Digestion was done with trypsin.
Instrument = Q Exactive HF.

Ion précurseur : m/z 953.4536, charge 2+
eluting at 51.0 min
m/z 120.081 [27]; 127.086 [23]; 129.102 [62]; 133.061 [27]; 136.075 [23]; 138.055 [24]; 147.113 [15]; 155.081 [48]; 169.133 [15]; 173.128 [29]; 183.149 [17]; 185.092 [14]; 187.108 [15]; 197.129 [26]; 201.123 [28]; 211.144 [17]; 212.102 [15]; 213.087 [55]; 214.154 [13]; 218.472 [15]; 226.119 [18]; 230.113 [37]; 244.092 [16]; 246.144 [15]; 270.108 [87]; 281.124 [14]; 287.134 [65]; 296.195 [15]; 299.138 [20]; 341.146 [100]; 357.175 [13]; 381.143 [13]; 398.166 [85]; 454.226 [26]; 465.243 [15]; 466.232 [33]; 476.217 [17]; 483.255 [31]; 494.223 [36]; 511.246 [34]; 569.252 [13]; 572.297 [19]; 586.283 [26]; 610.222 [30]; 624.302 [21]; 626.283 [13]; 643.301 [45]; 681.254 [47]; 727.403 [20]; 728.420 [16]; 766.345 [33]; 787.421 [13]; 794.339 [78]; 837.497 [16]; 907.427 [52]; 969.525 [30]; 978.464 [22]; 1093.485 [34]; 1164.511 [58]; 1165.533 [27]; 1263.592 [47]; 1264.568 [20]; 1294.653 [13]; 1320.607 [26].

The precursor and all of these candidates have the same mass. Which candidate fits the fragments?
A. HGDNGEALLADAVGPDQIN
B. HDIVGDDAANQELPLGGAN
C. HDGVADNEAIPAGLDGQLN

Answer A: HGDNGEALLADAVGPDQIN.

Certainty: 0.99
Peak annotations: 133.061 y1, 246.144 y2, 270.108 int GPD, 341.146 int PDQ, 357.175 y3-NH3, 398.166 int GPDQ, 454.226 b9 2+, 569.252 y5-NH3, 586.283 y5, 610.222 b6, 626.283 y6-NH3, 643.301 y6, 681.254 b7, 766.345 a8, 794.339 b8, 907.427 b9, 978.464 b10, 1093.485 b11, 1164.511 b12, 1263.592 b13, 1320.607 b14